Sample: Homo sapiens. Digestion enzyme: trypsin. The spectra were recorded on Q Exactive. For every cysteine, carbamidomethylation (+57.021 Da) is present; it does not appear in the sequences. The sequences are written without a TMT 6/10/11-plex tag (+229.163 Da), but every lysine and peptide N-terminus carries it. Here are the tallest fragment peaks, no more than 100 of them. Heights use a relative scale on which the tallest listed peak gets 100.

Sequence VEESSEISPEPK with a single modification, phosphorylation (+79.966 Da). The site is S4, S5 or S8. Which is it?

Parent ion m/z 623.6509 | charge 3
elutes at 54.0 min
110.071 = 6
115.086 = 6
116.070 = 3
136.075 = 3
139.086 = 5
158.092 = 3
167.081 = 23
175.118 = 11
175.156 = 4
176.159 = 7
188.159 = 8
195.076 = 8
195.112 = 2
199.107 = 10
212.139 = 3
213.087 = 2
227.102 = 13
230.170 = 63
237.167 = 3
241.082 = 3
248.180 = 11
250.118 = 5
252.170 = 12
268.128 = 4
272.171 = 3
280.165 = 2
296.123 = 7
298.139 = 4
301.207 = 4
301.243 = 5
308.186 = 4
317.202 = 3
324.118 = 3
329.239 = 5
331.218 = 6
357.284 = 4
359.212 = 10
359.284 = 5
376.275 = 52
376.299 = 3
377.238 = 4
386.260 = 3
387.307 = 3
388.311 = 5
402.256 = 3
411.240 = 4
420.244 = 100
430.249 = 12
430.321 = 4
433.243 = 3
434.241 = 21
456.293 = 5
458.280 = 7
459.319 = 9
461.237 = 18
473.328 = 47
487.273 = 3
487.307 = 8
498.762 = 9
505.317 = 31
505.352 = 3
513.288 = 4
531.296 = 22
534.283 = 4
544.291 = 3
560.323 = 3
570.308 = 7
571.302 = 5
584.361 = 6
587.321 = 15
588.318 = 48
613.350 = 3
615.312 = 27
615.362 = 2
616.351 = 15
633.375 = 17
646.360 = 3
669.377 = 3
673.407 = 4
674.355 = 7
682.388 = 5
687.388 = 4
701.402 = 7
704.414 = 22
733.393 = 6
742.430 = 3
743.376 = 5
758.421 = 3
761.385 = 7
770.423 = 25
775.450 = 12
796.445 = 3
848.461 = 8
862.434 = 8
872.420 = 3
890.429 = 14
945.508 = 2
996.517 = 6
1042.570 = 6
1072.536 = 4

S8 is the modified position, so the peptide reads VEESSEIS[Phospho]PEPK. There is a fit between b5 at 761.385 and b6 at 890.429 and S8, and none between b5 at 761.385 and b6 at 890.429 and S5. Ion(s) b4 at 674.355, b5 at 761.385 and b6 at 890.429: match for S8, no match for S4.

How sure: 0.99
What each peak is: 230.170 [cleaved tag], 376.275 [y1], 473.328 [y2], 587.321 [b3], 890.429 [b6], 862.434 [a6], 458.280 [b2], 674.355 [b4], 761.385 [b5], 584.361 [y3-H2O], 733.393 [a5], 301.243 [a1], 743.376 [b5-H2O], 329.239 [b1], 1072.536 [b8-H3PO4], 872.420 [b6-H2O], 237.167 [y2²⁺], 646.360 [a4]